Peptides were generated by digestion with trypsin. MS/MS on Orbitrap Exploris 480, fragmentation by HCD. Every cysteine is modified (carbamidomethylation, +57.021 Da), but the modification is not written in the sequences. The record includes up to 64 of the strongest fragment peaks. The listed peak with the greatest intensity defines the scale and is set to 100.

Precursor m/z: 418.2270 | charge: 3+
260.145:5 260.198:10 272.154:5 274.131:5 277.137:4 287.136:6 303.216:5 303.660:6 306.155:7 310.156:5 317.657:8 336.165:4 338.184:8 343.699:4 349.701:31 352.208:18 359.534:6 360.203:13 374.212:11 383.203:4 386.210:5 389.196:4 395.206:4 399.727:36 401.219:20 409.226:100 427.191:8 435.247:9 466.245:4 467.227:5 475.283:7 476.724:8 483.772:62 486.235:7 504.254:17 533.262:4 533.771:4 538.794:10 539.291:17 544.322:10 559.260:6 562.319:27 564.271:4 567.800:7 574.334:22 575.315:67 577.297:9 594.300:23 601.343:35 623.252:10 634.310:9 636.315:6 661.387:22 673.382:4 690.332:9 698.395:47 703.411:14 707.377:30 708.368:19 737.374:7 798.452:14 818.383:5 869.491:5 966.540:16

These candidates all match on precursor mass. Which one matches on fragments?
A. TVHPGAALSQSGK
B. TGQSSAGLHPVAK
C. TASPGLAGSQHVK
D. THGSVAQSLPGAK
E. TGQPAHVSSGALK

E, i.e. TGQPAHVSSGALK.

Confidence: 0.99
Peak identities: y2 (260.20), b3 (287.14), internal PAH (306.16), internal AHVS (395.21), y8++ (399.73), y9++ (435.25), y5 (475.28), y10++ (483.77), y11-H2O++ (538.79), y11-NH3++ (539.29), y6 (562.32), y12-NH3++ (567.80), y7 (661.39), y8 (798.45), y9 (869.49), y10 (966.54)